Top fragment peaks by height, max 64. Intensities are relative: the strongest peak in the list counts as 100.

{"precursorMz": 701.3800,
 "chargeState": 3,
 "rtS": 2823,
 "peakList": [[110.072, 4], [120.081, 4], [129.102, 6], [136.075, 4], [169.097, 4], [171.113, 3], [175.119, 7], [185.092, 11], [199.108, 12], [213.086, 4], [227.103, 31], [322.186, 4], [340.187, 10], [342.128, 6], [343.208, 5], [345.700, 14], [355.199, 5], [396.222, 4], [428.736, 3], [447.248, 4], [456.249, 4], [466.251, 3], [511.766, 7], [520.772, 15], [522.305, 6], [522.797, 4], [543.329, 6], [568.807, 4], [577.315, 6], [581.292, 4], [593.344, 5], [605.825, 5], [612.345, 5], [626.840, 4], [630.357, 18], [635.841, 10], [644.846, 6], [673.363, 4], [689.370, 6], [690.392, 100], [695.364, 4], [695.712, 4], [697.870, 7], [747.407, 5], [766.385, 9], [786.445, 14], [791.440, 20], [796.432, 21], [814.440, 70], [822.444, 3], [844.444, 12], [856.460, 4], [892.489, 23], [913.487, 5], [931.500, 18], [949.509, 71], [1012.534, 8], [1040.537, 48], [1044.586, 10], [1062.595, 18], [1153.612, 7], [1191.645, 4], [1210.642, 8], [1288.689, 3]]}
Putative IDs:
  LSRVSSPSPELGTTPASIFR, high
Chemical formula: C92H152N26O30 | Mass error: +0.7 ppm | Cleavages seen: 13 of 19 | Source protein: GAS2-like protein 1 (GAS2L1, Q99501) | Protein positions: 485-504 | Species: Homo sapiens
Peak assignments: 120.081 is imm(F) | 169.097 is int PA | 171.113 is int LG | 175.119 is y1 | 185.092 is int SP | 199.108 is int TP | 227.103 is int PE | 322.186 is y2 | 340.187 is int PEL | 343.208 is int SRV | 345.700 is y6²⁺ | 355.199 is b7-H2O²⁺ | 396.222 is y7²⁺ | 447.248 is b9-H2O²⁺ | 456.249 is b9²⁺ | 466.251 is y9-H2O²⁺ | 511.766 is b10-H2O²⁺ | 520.772 is b10²⁺ | 522.305 is y4 | 522.797 is y10-H2O²⁺ | 543.329 is b5 | 568.807 is b11-NH3²⁺ | 577.315 is b11²⁺ | 581.292 is int PSPELG | 593.344 is y5 | 605.825 is b12²⁺ | 612.345 is b6-H2O | 630.357 is b6 | 635.841 is y12-H2O²⁺ | 644.846 is y12²⁺ | 673.363 is y6-NH3 | 690.392 is y6 | 697.870 is b14-H2O²⁺ | 786.445 is a8 | 791.440 is y7 | 796.432 is b8-H2O | 814.440 is b8 | 892.489 is y8 | 931.500 is y9-H2O | 949.509 is y9 | 1040.537 is b10 | 1044.586 is y10-H2O | 1062.595 is y10 | 1153.612 is b11 | 1191.645 is y11 | 1210.642 is b12 | 1288.689 is y12

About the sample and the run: Derived from Homo sapiens. The protease here was trypsin. Note that fragmentation was by HCD.